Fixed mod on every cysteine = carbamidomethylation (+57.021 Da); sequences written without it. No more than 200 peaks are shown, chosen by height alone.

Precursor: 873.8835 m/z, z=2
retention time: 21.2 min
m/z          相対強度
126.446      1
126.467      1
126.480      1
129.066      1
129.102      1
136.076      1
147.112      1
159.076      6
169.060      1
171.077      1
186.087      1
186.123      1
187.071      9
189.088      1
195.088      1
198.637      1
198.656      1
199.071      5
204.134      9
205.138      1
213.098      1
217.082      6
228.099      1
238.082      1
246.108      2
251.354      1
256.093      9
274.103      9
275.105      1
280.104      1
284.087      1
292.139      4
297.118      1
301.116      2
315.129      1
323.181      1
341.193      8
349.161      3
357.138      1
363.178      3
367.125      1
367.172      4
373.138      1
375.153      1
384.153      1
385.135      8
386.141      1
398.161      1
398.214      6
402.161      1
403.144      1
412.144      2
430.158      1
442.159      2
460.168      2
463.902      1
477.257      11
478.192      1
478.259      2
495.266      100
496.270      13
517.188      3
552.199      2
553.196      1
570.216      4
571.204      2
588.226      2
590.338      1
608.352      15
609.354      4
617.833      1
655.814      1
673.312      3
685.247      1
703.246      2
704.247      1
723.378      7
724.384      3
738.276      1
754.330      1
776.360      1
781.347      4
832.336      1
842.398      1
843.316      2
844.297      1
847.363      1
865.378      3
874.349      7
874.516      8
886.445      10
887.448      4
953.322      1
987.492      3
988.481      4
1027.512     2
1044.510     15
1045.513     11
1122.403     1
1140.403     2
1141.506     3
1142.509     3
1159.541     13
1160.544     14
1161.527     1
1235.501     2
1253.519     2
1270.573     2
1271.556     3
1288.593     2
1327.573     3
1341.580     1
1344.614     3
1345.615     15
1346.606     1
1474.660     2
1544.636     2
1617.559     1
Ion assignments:
mz,ion
129.102,y1-H2O
136.076,imm Y
147.112,y1
159.076,a2
169.060,b2-H2O
186.087,internal GQ
186.123,y2-H2O
187.071,b2
189.088,internal SE-CO
195.088,internal GH
199.071,internal SE-H2O
204.134,y2
205.138,y2+i
217.082,internal SE
246.108,a3
256.093,b3-H2O
274.103,b3
275.105,b3+i
292.139,internal PGH
297.118,internal EGQ-H2O
301.116,internal GQD
315.129,internal EGQ
323.181,y3-H2O
341.193,y3
349.161,internal PGHG
375.153,a4
385.135,b4-H2O
386.141,b4-H2O+i
398.214,y4
402.161,internal SEGQ
403.144,b4
430.158,internal EGQD
442.159,b5-H2O
460.168,b5
495.266,y5
496.270,y5+i
570.216,b6-H2O
571.204,b6-NH3
588.226,b6
608.352,y6
609.354,y6+i
685.247,b7-H2O
703.246,b7
704.247,b7+i
723.378,y7
724.384,y7+i
843.316,b9-H2O
844.297,b9-NH3
865.378,precursor-NH3(2+)
886.445,y8
887.448,y8+i
987.492,y9
1044.510,y10
1045.513,y10+i
1142.509,y11-NH3
1159.541,y11
1160.544,y11+i
1270.573,y12-NH3
1327.573,y13-NH3
1344.614,y13
Candidate sequences:
1. DASEGQDGTYDIPGHGK 0.99
Modifications: none
Molecular formula: C72H107N21O30
Monoisotopic mass: 1745.7493 Da
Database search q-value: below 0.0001
Protein's organism: Sordaria macrospora
Observed mass: 1745.752 Da

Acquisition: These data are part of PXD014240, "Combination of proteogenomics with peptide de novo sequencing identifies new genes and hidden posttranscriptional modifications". The sample was taken from Sordaria macrospora. Proteins were cut into peptides with trypsin.